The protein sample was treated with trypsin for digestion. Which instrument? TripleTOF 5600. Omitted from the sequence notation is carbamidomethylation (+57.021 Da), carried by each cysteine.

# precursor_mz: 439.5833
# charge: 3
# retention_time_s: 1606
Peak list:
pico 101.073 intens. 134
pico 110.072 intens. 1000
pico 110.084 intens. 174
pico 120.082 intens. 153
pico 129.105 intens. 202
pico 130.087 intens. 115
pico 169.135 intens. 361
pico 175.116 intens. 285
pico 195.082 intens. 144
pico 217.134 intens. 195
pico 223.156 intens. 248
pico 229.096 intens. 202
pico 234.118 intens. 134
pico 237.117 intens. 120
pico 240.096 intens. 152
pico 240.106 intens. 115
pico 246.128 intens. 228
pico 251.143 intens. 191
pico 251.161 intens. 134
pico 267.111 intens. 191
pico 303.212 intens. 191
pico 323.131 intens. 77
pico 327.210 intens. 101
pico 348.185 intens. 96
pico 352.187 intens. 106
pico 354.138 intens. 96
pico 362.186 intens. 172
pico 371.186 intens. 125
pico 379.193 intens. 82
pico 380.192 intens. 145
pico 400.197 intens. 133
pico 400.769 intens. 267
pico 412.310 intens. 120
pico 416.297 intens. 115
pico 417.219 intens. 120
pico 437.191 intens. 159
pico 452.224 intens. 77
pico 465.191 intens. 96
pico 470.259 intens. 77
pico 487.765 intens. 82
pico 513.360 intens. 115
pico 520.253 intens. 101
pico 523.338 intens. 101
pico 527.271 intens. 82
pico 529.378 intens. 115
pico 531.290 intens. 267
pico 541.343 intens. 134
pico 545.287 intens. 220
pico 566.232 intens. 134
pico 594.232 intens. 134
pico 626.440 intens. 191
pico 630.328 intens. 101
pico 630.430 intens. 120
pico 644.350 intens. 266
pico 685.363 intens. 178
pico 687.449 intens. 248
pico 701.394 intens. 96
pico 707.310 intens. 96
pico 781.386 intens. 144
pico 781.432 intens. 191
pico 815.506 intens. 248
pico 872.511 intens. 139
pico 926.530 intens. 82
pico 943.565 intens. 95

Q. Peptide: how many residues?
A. Residues: 11.

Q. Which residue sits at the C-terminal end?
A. Arginine (R)

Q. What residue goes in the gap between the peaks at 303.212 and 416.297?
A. That is a gap of 113.085, so it matches leucine or isoleucine (L/I) (residue mass 113.084).

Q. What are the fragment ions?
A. 175.116 (y1 +R), 303.212 (y2 +K), 416.297 (y3 +L), 529.378 (y4 +L), 630.430 (y5 +T), 687.449 (y6 +G), 815.506 (y7 +Q), 943.565 (y8 +Q), 926.530 (y8-NH3), 217.134 (a2)

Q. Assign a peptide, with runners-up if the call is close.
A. LMEQQGTLLKR, secure

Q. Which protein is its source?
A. Outer dense fiber protein 2 (Odf2, A3KGV1), residues 286 to 296 (shared; other genes: 1).